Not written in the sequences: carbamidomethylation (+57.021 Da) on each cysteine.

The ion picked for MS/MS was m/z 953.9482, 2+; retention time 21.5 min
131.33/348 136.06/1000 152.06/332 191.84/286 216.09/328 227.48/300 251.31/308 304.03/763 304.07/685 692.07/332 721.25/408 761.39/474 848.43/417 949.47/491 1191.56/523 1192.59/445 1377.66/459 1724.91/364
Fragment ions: {"y7": 761.39, "y8": 848.43, "y9": 949.47, "y11": 1191.56, "y13": 1377.66}
Call: ASEGNASVNQTSPAASYPR - 0.90
Share of listed intensity explained: 29%; Neutral mass: 1905.882 Da

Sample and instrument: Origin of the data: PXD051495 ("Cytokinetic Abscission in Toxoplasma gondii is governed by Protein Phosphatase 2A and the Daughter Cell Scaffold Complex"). Origin (species): Toxoplasma gondii. The enzyme used for digestion was trypsin. Instrument = Q Exactive HF.